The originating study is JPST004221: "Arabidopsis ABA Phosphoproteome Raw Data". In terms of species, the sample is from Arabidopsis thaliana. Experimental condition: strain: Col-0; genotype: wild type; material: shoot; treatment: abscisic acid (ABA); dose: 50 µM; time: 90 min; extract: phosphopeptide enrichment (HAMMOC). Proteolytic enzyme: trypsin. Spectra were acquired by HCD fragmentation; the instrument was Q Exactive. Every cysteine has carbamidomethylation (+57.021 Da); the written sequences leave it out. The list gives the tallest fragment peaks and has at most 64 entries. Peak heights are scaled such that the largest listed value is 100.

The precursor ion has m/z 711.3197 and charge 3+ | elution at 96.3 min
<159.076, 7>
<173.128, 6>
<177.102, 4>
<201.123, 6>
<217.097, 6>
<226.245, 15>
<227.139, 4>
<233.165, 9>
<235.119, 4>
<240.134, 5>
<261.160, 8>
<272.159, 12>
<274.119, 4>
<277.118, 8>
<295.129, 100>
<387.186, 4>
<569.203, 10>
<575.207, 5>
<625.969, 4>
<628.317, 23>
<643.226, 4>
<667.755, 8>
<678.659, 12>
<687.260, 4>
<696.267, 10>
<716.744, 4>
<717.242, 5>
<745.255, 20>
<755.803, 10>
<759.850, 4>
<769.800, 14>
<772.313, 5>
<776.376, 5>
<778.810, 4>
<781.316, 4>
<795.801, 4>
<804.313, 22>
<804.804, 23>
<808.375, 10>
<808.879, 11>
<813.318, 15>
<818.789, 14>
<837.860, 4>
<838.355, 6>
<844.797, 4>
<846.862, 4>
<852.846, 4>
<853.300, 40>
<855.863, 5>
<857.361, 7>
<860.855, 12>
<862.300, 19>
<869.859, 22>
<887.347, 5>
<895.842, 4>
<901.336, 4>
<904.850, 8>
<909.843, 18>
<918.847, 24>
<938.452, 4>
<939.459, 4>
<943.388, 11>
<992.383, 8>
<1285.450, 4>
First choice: SALFPHFGSM[Oxidation]FS[Phospho]VGGNQPR (prob. 0.75); or SALFPHFGS[Phospho]M[Oxidation]FSVGGNQPR (prob. 0.15)
Neutral mass: 2130.937 Da
Interpreted peaks for the leading candidate:
ion	m/z
y6	628.317
b3	272.159
p-H3PO4+++	678.659
y15-H3PO4++ isotope	808.879
y15-H3PO4++	808.375
b2	159.076
y15++	857.361
b14-H2O++	772.313
b14++	781.316
y14-H3PO4++	759.850
y17-H3PO4++	938.452